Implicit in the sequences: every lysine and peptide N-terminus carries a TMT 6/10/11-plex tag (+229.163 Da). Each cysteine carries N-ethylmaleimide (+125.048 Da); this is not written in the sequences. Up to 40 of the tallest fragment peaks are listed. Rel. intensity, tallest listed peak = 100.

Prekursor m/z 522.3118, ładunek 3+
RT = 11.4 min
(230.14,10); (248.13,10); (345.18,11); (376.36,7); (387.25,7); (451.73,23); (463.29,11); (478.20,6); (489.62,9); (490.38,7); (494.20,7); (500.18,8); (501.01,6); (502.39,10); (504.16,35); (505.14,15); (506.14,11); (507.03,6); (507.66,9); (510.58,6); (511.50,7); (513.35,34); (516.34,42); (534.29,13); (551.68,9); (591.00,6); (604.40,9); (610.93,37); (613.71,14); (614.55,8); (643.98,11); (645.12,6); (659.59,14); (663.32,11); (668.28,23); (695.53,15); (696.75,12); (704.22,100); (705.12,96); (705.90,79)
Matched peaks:
345.18 → b1
376.36 → y1
387.25 → b3(2+)
451.73 → b4(2+)
463.29 → y2
534.29 → y3
551.68 → b6(2+)
610.93 → y7(2+)
663.32 → y4
Best hit: DAKEEASK 99%
Modifications: only the fixed ones
Chemical formula: C59[13C]12H120N13[15N]3O22
Matched intensity: 17%
Cleavages seen: 6 of 7
Protein's organism: Mus musculus

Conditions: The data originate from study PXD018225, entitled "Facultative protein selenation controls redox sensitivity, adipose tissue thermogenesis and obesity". The sample is from Mus musculus. Enzyme: trypsin. Spectra from LTQ Orbitrap Velos, fragmentation method CID. Fragment tolerance: 0.5 m/z.